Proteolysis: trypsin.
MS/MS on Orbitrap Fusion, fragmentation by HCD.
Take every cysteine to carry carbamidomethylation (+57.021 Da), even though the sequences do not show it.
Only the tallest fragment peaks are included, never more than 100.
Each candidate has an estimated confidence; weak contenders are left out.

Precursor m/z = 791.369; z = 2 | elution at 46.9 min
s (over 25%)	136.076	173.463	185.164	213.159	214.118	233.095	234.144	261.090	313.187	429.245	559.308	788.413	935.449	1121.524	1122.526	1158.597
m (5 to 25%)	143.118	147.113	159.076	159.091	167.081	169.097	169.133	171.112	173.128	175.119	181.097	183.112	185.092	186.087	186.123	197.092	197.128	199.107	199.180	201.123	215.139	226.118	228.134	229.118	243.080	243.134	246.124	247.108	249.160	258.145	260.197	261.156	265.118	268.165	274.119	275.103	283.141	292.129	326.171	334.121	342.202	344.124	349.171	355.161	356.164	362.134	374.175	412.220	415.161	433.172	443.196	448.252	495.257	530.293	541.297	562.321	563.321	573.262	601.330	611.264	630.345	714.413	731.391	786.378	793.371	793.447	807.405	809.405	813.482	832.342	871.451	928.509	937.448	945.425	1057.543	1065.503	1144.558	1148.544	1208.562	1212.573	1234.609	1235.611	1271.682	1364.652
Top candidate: EMISWM[Oxidation]GTAPIDSK - 99%
Chemical formula: C68H108N16O23S2
Cleavages seen: 11 of 13
Measured neutral mass: 1580.723 Da
Stretches of unproven order: E1-M2, P10-I11
Peaks accounted for:
147.113 y1
234.144 y2
349.171 y3
559.308 y5
630.345 y6
731.391 y7
788.413 y8
935.449 y9
1121.524 y10
1208.562 y11
261.090 b2
374.175 b3
541.297 y5-H2O
871.451 y9-CH4SO
1144.558 y11-CH4SO
243.080 b2-H2O
356.164 b3-H2O
443.196 b4-H2O
233.095 a2
326.171 internal PID
159.091 imm(W)